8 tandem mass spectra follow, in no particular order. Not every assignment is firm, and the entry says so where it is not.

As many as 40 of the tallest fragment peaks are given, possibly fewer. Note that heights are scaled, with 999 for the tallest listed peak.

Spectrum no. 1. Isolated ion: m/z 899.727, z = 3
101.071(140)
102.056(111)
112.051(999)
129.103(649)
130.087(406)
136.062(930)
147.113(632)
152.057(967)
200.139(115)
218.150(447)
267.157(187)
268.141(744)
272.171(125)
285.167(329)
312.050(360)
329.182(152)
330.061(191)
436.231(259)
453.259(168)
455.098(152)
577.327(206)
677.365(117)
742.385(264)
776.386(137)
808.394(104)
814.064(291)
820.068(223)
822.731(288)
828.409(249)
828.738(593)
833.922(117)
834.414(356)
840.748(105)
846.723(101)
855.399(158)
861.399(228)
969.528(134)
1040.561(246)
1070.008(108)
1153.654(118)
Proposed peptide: unknown
Observed mass: 2696.159 Da

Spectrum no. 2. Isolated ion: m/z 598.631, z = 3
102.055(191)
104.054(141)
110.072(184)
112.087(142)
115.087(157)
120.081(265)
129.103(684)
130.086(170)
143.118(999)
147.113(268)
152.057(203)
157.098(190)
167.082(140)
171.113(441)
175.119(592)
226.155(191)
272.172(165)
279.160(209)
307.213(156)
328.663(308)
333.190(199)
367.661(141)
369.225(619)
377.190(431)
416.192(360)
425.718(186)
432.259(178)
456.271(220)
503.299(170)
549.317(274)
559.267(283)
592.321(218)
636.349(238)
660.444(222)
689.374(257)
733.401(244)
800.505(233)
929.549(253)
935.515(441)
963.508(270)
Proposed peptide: SPMSRPPPLPPTS(+79.97)PPR - 0.70; else SPMSRPPPLPPT(+79.97)SPPR - 0.30
Observed mass: 1792.871 Da
Explained peaks (best match): 104.05 -> imm(M); 112.09 -> imm(R-NH3); 157.10 -> a2; 167.08 -> b2-H2O; 175.12 -> y1; 272.17 -> y2; 328.66 -> b6 2+; 369.23 -> y3; 377.19 -> b7 2+; 416.19 -> y7 2+; 425.72 -> b8 2+; 559.27 -> b5; 636.35 -> y6-H3PO4; 733.40 -> y7-H3PO4; 935.52 -> a9; 963.51 -> b9

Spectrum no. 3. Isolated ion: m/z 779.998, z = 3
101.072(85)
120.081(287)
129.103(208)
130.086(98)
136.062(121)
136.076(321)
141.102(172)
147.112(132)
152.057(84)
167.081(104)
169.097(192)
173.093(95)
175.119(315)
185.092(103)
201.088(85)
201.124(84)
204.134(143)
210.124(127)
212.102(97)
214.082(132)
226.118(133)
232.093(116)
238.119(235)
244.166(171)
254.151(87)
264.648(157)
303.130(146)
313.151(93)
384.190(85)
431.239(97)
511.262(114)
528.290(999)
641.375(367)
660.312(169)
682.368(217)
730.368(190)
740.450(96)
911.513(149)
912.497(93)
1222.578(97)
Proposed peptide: not identified
Observed mass: 2336.972 Da

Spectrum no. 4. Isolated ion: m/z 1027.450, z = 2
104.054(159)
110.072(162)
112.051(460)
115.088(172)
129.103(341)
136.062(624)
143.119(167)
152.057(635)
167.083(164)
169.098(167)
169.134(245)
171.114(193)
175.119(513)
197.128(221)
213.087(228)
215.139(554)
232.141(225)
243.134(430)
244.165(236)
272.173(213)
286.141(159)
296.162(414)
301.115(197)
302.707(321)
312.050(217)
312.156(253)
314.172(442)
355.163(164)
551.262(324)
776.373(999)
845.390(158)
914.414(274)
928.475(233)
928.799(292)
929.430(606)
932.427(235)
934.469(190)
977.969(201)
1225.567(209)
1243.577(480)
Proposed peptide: unknown
Observed mass: 2052.885 Da

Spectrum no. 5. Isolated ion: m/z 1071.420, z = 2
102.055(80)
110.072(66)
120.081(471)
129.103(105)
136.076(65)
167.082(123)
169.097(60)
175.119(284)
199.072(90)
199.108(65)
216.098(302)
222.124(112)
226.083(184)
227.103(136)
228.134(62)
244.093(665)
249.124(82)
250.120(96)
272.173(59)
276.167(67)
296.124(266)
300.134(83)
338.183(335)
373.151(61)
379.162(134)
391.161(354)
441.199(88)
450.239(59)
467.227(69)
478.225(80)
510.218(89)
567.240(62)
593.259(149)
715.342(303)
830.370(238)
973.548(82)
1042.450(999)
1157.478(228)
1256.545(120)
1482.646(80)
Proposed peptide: unidentified
Observed mass: 2140.825 Da

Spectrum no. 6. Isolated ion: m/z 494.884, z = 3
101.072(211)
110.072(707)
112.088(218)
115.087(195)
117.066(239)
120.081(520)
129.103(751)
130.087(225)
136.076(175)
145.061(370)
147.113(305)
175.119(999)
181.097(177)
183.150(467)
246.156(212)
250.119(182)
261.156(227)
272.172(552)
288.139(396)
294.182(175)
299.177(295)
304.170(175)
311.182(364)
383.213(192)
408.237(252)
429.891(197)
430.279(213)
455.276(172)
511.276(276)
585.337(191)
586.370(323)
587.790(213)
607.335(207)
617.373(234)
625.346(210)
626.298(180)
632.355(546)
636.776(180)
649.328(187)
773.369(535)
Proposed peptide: SGSST(+79.97)PIFDQHAR - 0.45; else SGSS(+79.97)TPIFDQHAR - 0.35; else SGS(+79.97)STPIFDQHAR - 0.15
Observed mass: 1481.630 Da
Explained peaks (best match): 101.07 -> imm(Q); 110.07 -> imm(H); 112.09 -> imm(R-NH3); 117.07 -> a2; 120.08 -> imm(F); 145.06 -> b2; 175.12 -> y1; 246.16 -> y2; 383.21 -> y3; 511.28 -> y4; 626.30 -> y5; 773.37 -> y6

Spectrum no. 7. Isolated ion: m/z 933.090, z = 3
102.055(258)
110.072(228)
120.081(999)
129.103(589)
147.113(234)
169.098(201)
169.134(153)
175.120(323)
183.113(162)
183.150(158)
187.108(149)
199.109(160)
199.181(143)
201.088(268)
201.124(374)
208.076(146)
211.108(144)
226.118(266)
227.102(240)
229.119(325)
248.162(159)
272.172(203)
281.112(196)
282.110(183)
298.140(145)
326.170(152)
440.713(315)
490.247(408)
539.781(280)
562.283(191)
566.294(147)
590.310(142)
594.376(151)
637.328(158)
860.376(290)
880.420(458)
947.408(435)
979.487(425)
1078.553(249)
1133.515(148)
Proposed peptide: unassigned
Observed mass: 2796.248 Da

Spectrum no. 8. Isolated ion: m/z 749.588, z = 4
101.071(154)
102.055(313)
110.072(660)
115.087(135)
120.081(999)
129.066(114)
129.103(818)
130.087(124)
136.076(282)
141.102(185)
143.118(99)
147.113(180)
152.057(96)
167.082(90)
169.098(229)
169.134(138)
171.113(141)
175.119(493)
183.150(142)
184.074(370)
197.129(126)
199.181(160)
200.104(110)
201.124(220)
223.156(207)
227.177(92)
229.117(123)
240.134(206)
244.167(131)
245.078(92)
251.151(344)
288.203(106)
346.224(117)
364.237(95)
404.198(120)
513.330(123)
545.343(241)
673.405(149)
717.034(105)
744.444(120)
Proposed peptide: none found
Observed mass: 2994.323 Da

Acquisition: Sampled organism(s): Neurospora crassa. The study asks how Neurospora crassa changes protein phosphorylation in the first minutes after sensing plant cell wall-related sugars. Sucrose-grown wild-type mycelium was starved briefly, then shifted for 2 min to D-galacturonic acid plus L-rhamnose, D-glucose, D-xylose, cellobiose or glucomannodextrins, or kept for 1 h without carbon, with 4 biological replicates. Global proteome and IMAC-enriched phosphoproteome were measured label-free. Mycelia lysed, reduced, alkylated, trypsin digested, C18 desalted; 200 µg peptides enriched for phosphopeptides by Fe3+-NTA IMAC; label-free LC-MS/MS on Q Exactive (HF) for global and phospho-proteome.